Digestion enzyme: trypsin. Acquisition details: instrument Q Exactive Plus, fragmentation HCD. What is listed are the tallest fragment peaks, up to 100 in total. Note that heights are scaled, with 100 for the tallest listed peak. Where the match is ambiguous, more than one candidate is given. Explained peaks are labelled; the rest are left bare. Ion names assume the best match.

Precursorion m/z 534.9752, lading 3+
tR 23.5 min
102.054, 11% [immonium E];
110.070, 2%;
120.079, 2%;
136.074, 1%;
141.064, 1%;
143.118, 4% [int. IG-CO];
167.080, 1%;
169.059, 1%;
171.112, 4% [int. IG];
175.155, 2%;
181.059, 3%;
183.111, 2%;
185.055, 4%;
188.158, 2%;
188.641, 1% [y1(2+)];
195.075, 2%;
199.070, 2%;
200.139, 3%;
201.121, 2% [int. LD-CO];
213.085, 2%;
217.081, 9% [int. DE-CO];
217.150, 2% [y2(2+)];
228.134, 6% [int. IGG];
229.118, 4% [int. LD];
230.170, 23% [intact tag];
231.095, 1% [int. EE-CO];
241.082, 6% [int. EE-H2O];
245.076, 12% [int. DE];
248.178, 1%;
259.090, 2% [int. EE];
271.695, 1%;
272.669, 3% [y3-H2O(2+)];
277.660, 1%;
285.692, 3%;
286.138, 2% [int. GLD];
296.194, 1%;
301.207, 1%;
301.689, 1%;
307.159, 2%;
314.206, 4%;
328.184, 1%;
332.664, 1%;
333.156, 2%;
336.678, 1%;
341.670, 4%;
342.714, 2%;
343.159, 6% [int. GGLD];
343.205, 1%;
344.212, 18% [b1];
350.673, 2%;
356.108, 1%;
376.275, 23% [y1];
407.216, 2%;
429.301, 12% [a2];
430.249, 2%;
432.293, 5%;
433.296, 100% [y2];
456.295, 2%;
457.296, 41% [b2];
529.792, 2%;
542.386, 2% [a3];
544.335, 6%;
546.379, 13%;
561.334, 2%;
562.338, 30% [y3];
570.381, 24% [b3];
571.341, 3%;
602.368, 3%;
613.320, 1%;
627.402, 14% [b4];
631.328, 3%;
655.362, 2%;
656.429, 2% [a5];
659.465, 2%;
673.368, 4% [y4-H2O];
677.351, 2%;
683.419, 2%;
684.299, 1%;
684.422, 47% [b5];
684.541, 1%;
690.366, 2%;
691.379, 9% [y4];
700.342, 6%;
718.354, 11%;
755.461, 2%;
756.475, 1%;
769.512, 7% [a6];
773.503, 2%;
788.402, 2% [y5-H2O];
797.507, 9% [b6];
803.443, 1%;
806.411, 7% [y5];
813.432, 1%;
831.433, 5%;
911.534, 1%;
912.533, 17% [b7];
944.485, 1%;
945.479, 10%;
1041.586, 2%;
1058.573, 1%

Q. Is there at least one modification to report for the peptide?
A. Yes: a TMT 6/10/11-plex tag on the N-terminus and a TMT 6/10/11-plex tag on K11.

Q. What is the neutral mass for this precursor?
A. 1601.904 Da; that is (m/z − 1.00728) times 3.

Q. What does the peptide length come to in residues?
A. Its length is 11 residues.

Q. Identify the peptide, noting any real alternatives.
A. (tmt)-NIIGGLDEEGK(tmt)
Match confidence: 99%
Close rivals: none close

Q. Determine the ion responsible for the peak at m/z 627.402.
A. m/z 627.402 = b4; the first 4 residues (NIIG), charge 1+.

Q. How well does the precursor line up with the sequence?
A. Theoretical m/z = 534.9750, thus error = +0.5 ppm.

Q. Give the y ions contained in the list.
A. y1, y2, y3, y4 and y5.

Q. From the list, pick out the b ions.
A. b1, b2, b3, b4, b5, b6 and b7.